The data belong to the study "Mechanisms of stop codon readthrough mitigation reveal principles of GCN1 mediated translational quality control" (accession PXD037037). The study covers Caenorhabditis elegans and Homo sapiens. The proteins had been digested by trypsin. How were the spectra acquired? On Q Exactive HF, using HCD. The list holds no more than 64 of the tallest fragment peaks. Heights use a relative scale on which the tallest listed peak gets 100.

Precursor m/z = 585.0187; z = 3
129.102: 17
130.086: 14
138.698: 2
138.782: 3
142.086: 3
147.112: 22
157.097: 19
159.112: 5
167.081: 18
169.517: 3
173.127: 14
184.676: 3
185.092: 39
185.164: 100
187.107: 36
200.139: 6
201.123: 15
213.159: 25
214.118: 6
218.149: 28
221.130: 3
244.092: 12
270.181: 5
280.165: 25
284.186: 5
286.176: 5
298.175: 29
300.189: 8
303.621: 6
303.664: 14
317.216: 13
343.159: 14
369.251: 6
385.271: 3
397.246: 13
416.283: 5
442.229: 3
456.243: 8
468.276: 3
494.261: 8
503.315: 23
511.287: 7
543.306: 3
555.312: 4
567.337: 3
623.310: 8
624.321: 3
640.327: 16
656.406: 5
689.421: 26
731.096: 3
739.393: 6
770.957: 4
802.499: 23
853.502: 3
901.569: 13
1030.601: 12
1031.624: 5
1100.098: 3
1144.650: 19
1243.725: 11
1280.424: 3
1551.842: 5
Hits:
1. VLPSIVNEVLK(cm)SVVAK (confidence 75%)
Peak annotations: 147.112: y(1), 218.149: y(2), 317.216: y(3), 159.112: y(3)^2, 416.283: y(4), 503.315: y(5), 689.421: y(6), 802.499: y(7), 901.569: y(8), 1030.601: y(9), 1144.650: y(10), 1243.725: y(11), 770.957: y(14)^2, 213.159: b(2), 397.246: b(4), 129.102: y(1)-H2O, 130.086: y(1)-NH3, 200.139: y(2)-H2O, 201.123: y(2)-NH3, 300.189: y(3)-NH3, 185.164: a(2), 369.251: a(4), 157.097: int. PS-CO, 167.081: int. PS-H2O, 185.092: int. PS, 187.107: int. SV, 214.118: int. VN, 244.092: int. NE, 270.181: int. VVA, 280.165: int. LPS-H2O, 286.176: int. SVV, 298.175: int. LPS, 343.159: int. VNE, 442.229: int. VNEV, 456.243: int. IVNE, 511.287: int. PSIVN, 640.327: int. PSIVNE